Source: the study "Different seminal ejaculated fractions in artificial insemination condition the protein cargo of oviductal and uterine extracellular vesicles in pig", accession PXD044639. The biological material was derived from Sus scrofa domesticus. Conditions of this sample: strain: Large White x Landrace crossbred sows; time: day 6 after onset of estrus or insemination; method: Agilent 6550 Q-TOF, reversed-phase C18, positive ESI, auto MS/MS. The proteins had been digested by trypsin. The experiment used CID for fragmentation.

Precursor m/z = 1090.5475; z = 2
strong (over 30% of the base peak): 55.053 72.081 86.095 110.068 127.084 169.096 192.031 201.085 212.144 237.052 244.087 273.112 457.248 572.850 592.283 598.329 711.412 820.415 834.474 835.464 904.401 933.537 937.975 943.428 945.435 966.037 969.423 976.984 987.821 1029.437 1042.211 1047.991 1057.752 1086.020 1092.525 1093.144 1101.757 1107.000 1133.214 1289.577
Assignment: ILFSHLVDYFPEFDGPQR, 90%
Chemical formula: C104H146N24O28 | Theoretical neutral mass: 2179.0738 Da | Error: +3.0 ppm | Intensity explained: 24% | Neutral mass: 2179.080 Da
Fragment assignments:
457.248: y4
945.435: y8
598.329: b5
711.412: b6
72.081: V immonium
86.095: L/I immonium
110.068: H immonium